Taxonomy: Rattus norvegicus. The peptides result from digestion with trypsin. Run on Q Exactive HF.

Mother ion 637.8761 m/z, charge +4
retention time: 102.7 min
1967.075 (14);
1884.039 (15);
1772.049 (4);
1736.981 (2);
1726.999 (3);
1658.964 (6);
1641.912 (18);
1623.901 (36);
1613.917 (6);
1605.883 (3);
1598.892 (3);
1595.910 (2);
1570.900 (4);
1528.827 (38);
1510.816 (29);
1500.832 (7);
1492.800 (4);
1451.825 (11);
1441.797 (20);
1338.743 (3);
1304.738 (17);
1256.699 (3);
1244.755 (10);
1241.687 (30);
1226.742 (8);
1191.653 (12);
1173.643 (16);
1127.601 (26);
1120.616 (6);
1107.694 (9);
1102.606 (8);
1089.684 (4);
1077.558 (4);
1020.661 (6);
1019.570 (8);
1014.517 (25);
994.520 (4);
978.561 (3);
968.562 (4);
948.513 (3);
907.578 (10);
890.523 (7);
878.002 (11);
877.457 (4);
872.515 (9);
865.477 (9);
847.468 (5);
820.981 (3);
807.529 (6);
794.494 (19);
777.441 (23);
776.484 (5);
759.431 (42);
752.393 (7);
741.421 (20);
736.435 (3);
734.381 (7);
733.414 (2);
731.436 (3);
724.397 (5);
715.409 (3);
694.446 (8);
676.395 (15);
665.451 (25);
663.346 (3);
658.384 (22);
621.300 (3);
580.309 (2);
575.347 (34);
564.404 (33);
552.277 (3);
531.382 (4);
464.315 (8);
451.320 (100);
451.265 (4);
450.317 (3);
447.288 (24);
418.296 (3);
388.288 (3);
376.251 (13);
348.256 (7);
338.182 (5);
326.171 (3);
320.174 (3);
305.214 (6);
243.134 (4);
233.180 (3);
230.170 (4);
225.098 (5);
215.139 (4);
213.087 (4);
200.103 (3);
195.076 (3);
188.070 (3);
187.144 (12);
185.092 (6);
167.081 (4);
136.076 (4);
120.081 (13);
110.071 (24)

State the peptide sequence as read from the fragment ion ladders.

Precursor m/z 637.8761, charge 4+, neutral mass 2547.475 Da.

y ladder from the C-terminus, baseline water + proton = 19.018:
y1 451.320: +432.302 = K(+304.21)
y2 564.404: +113.084 = L/I
y3 665.451: +101.047 = T
y4 794.494: +129.043 = E
y5 907.578: +113.084 = L/I
y6 1020.661: +113.083 = L/I
y7 1107.694: +87.033 = S
y8 1244.755: +137.061 = H
y(n) 1658.964: +414.209 = a stretch of undetermined residues
y(n) 1772.049: +113.085 = L/I
How far from the last y ion to MH+? 776.43 = a stretch of undetermined residues

b ions in order from the N-terminus, measured from a proton (1.007):
b1 376.251: +375.244 = A with the terminal +304.21
b2 447.288: +71.037 = A
b3 575.347: +128.059 = Q
b4 676.395: +101.048 = T
b5 777.441: +101.046 = T
b6 890.523: +113.082 = L/I
b7 1019.570: +129.047 = E
b8 1120.616: +101.046 = T
b9 1191.653: +71.037 = A
b10 1304.738: +113.085 = L/I
b11 1441.797: +137.059 = H
b12 1528.827: +87.030 = S
b13 1641.912: +113.085 = L/I
b15 1884.039: +242.127 = possibly E + L/I (order not shown)
Subtract the last b ion from the whole peptide (MH+, less water): 646.43 = a stretch of undetermined residues

The matched peptide reads (tmtpro)-AAQTTIETAIHSLIETLK(tmtpro) and has a calculated mass of 2547.477 Da. These steps cannot tell L from I.

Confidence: very strong, 99%
What each peak is: imm. H (110.07), int TI-CO (187.14), int AQ (200.10), int TI (215.14), int HS (225.10), int IE (243.13), cleaved tag (305.21), int IHS-H2O (320.17), int IHS (338.18), a1 (348.26), b1 (376.25), b2 (447.29), int IHSL (451.27), y1 (451.32), y2 (564.40), b3 (575.35), b4-H2O (658.38), y3 (665.45), b4 (676.40), b5-H2O (759.43), y4-H2O (776.48), b5 (777.44), y4 (794.49), y12-H2O(2+) (820.98), b6-H2O (872.52), b14(2+) (878.00), b6 (890.52), y5 (907.58), y15-H2O(2+) (978.56), b7 (1019.57), y6 (1020.66), y7-H2O (1089.68), b8-H2O (1102.61), y7 (1107.69), b8 (1120.62), b9-H2O (1173.64), b9 (1191.65), y8-H2O (1226.74), y8 (1244.76), b10 (1304.74), b11 (1441.80), a12 (1500.83), b12-H2O (1510.82), b12 (1528.83), a13 (1613.92), b13-H2O (1623.90), b13 (1641.91), y12 (1658.96), b14-H2O (1736.98), y13 (1772.05), b15 (1884.04), b16-H2O (1967.08)